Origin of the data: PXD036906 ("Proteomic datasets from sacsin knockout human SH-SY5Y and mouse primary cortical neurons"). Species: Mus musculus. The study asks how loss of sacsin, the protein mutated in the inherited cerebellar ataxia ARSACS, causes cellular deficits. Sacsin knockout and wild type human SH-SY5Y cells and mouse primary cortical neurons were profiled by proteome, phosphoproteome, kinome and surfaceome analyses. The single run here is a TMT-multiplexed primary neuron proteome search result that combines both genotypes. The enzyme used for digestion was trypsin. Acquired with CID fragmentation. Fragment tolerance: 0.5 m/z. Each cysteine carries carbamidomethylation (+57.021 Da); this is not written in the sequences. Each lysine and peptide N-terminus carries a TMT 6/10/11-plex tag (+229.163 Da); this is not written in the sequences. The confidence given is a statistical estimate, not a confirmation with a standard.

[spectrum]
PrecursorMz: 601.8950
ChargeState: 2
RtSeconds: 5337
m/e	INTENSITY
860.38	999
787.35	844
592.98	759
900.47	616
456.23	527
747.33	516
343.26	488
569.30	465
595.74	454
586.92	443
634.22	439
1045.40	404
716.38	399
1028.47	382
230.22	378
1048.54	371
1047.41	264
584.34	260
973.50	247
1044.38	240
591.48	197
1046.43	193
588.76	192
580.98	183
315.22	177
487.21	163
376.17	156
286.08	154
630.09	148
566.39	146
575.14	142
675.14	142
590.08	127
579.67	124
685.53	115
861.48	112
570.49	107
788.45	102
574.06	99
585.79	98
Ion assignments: 286.08 -> y2-NH3 | 315.22 -> a1 | 343.26 -> b1 | 456.23 -> b2 | 487.21 -> y4 | 569.30 -> b3 | 570.49 -> b3 13C | 592.98 -> prec-H2O(2+) | 634.22 -> y5 | 716.38 -> b4 | 747.33 -> y6 | 787.35 -> b5 | 788.45 -> b5 13C | 860.38 -> y7 | 861.48 -> y7 13C | 900.47 -> b6 | 1028.47 -> b7
Best match: LLLFAIQR - 99%
Formula: C55[13C]4H100N13[15N]O12; Calculated monoisotopic mass: 1201.7750 Da; Precursor mass error: +0.4 ppm; Share of listed intensity explained: 59%; Bond coverage: 7 of 7; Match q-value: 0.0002; Source protein: Vacuolar protein sorting-associated protein 53 homolog (Vps53, Q8CCB4); Residues whose order the peaks leave open: none